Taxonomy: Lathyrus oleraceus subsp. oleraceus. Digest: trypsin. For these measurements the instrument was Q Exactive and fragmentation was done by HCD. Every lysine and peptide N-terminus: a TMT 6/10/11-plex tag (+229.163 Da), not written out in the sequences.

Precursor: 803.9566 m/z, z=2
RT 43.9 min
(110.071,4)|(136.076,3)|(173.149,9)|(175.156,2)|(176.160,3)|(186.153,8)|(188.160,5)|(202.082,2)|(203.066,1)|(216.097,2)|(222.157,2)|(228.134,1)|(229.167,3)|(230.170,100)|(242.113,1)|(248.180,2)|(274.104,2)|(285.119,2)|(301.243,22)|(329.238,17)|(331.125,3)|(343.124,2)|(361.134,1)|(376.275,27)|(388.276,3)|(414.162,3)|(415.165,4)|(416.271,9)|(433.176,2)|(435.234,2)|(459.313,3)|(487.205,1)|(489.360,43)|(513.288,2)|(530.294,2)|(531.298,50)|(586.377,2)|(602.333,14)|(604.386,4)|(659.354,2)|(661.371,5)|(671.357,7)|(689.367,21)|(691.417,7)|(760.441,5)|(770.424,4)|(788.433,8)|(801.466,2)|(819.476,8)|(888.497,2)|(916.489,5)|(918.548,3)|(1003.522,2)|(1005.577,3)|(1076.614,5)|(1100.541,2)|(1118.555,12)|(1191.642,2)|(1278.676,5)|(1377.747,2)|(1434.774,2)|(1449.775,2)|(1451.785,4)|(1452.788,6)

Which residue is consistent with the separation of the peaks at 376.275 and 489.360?
A difference of 113.085 is observed; it matches leucine or isoleucine (L/I), residue mass 113.084.

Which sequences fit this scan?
{"VSDASVQSDLK": 0.99}

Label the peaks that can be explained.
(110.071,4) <n/a>|(136.076,3) <n/a>|(173.149,9) <n/a>|(175.156,2) <n/a>|(176.160,3) <n/a>|(186.153,8) <n/a>|(188.160,5) <n/a>|(202.082,2) <n/a>|(203.066,1) <internal-SD>|(216.097,2) <internal-QS>|(222.157,2) <n/a>|(228.134,1) <internal-VQ>|(229.167,3) <n/a>|(230.170,100) <tag ion>|(242.113,1) <n/a>|(248.180,2) <n/a>|(274.104,2) <internal-SDA>|(285.119,2) <n/a>|(301.243,22) <a_1>|(329.238,17) <b_1>|(331.125,3) <internal-QSD>|(343.124,2) <n/a>|(361.134,1) <internal-SDAS>|(376.275,27) <y_1>|(388.276,3) <a_2>|(414.162,3) <n/a>|(415.165,4) <n/a>|(416.271,9) <b_2>|(433.176,2) <n/a>|(435.234,2) <n/a>|(459.313,3) <n/a>|(487.205,1) <n/a>|(489.360,43) <y_2>|(513.288,2) <b_3-18>|(530.294,2) <y_8-17^2>|(531.298,50) <b_3>|(586.377,2) <y_3-18>|(602.333,14) <b_4>|(604.386,4) <y_3>|(659.354,2) <n/a>|(661.371,5) <a_5>|(671.357,7) <b_5-18>|(689.367,21) <b_5>|(691.417,7) <y_4>|(760.441,5) <a_6>|(770.424,4) <b_6-18>|(788.433,8) <b_6>|(801.466,2) <y_5-18>|(819.476,8) <y_5>|(888.497,2) <a_7>|(916.489,5) <b_7>|(918.548,3) <y_6>|(1003.522,2) <b_8>|(1005.577,3) <y_7>|(1076.614,5) <y_8>|(1100.541,2) <b_9-18>|(1118.555,12) <b_9>|(1191.642,2) <y_9>|(1278.676,5) <y_10>|(1377.747,2) <n/a>|(1434.774,2) <n/a>|(1449.775,2) <n/a>|(1451.785,4) <n/a>|(1452.788,6) <n/a>

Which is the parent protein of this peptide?
Mediator of RNA polymerase II transcription subunit 37c (KIW84_035583, A0A9D4Y742, Pisum sativum), residues 81 to 91 (shared; other genes: 1).

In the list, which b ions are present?
b1, b2, b3, b4, b5, b6, b7, b8 and b9.

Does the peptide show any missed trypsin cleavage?
No site was missed.